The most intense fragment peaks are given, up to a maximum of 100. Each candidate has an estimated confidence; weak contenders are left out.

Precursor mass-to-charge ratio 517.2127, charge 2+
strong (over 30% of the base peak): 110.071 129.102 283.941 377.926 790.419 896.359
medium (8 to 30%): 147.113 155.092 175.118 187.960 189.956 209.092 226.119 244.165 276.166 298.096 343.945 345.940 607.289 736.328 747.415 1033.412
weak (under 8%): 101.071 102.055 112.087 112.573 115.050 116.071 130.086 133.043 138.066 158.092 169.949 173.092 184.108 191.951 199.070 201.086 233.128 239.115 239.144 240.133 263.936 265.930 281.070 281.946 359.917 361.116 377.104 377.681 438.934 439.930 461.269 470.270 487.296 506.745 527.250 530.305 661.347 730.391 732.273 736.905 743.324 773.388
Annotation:
- 175.118: y1
- 276.166: y2
- 607.289: y5
- 736.328: y6
- 896.359: y7
- 298.096: b2
- 158.092: y1-NH3
- 1033.412: precursor
- 361.116: int(C(+57.02)EA)
- 102.055: immonium E
- 110.071: immonium H
- 112.087: immonium R-NH3
- 133.043: immonium C(cam)
ID: HC(+57.02)EAMETR
Confidence: secure, 99%
Other candidates: none found
Formula: C39H64N14O15S2; Precursor error: -0.8 ppm; Bonds covered: 5 of 7; Order not shown by the fragments: A4-E6

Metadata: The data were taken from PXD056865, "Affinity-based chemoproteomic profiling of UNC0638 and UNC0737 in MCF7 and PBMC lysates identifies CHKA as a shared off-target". Taxon: Homo sapiens. Conditions of this sample: strain: peripheral blood mononuclear cells; material: whole cell lysate; extract: affinity pull-down on immobilised UNC0965 (biotinylated UNC0638). The protease used was trypsin. Data acquired on Q Exactive. Charge deconvolution was applied to those fragments whose charge was readable.